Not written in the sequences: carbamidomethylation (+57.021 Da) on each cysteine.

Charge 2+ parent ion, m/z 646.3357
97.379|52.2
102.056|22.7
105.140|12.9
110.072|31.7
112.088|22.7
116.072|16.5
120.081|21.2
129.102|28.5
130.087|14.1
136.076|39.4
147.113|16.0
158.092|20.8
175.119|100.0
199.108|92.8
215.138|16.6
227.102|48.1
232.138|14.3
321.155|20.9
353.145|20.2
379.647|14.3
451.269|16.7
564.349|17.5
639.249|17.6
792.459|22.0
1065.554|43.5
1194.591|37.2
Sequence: PEGSEEVILYR, probability 99%
Mods: none
Formula: C57H90N14O20
Error: +8.7 ppm
Explained intensity: 67%
Backbone bonds with an ion: 6 of 10
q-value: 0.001
Source protein: Dynein-1-beta heavy chain, flagellar inner arm I1 complex (DHC10, Q9MBF8)
Protein positions: 2038-2048
Protein's organism: Chlamydomonas reinhardtii
Observed mass: 1290.657 Da
Termini: one end was not made by the enzyme
Residues whose order the peaks leave open: G3-E5, E6-V7, L9-Y10
Peaks accounted for:
| m/z | ion |
|---|---|
| 175.119 | y1 +R |
| 451.269 | y3 +LY |
| 564.349 | y4 +I |
| 792.459 | y6 +EV |
| 1065.554 | y9 +GSE |
| 1194.591 | y10 +E |
| 227.102 | b2 +PE |
| 158.092 | y1-NH3 |
| 321.155 | y2-NH3 |
| 353.145 | b4-H2O |
| 199.108 | a2 |
| 102.056 | immonium E |
| 112.088 | immonium R-NH3 |
| 136.076 | immonium Y |

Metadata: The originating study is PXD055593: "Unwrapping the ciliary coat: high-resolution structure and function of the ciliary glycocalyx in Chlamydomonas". This one is from Chlamydomonas reinhardtii. Sample details: strain: M32; genotype: wild type; material: isolated cilia. Enzymatic digestion was performed using trypsin. Instrument used: Q Exactive HF. Fragmentation used: HCD.